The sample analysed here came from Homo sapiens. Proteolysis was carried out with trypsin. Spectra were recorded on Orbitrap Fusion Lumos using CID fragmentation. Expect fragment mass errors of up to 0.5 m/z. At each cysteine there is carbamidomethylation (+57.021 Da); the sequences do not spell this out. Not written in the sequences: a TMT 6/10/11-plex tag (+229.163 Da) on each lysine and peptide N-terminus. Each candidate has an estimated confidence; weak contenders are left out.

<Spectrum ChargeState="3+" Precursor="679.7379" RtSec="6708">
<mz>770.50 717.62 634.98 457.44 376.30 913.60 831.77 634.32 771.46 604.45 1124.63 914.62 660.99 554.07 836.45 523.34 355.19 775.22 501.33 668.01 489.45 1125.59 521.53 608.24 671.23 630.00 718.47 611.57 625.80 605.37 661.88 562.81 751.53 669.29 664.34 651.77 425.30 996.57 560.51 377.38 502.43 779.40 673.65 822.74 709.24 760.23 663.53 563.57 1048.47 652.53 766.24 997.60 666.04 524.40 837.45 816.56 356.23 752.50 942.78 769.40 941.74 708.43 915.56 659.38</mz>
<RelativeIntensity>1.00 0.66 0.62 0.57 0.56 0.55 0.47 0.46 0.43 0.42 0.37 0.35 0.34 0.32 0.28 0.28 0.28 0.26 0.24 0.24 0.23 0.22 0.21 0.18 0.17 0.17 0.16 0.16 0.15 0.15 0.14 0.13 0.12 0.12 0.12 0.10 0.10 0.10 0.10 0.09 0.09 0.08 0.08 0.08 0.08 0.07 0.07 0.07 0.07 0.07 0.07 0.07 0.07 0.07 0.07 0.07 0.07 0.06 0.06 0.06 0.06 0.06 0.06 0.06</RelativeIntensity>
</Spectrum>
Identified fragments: 376.30: y1, 489.45: y2, 604.45: y3, 816.56: y5, 913.60: y6, 457.44: y6^2, 521.53: y7^2, 634.32: y9^2, 501.33: b3, 770.50: b6, 996.57: b8, 1124.63: b9, 562.81: b9^2, 611.57: b10^2, 660.99: b11^2, 775.22: b13^2, 831.77: b14^2, 425.30: b7-H2O^2, 554.07: b9-H2O^2, 708.43: b12-H2O^2, 717.62: b12^2 or y4, 377.38: y1 M+1, 502.43: b3 M+1, 605.37: y3 M+1, 771.46: b6 M+1, 914.62: y6 M+1, 997.60: b8 M+1, 1125.59: b9 M+1
Candidate: ATVPATPEQPVLDLK
Certainty: 0.99
Other candidates: none
Chemical formula: C87[13C]8H159N19[15N]2O27
Calculated mass: 2036.1923 Da
Error: -0.2 ppm
Cleavage: one end was not made by the enzyme